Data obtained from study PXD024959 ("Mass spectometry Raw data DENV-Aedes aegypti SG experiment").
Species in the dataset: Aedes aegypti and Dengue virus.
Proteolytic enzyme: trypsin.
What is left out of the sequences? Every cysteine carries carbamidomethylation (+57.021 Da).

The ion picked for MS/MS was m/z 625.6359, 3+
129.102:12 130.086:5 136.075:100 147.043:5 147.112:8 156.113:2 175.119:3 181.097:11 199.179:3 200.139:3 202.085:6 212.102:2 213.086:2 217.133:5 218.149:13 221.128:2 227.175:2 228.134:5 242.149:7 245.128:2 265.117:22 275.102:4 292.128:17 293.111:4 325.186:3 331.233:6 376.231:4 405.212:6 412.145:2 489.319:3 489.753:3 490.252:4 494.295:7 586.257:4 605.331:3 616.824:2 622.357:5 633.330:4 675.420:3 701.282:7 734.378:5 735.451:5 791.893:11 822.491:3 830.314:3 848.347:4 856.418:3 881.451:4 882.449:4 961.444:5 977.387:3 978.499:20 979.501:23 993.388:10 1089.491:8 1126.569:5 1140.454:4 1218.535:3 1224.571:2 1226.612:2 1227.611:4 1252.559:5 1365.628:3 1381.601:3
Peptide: YEGGREADDFLQYIAK [99%]
Modified residues: none; Molecular formula: C84H123N21O28; Error: +0.7 ppm; Explained intensity: 56%; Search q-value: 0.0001; Stretches of unproven order: G3-D9
Peak annotations: [(129.102, "y(1)-H2O"), (130.086, "y(1)-NH3"), (136.075, "imm(Y)"), (147.112, "y(1)"), (200.139, "y(2)-H2O"), (218.149, "y(2)"), (242.149, "internal LQ"), (265.117, "a(2)"), (275.102, "b(2)-H2O"), (292.128, "internal QY"), (293.111, "b(2)"), (331.233, "y(3)"), (405.212, "internal LQY"), (494.295, "y(4)"), (605.331, "y(5)-NH3"), (622.357, "y(5)"), (791.893, "y(14)(2+)"), (856.418, "y(15)(2+)"), (993.388, "b(9)"), (1140.454, "b(10)"), (1381.601, "b(12)")]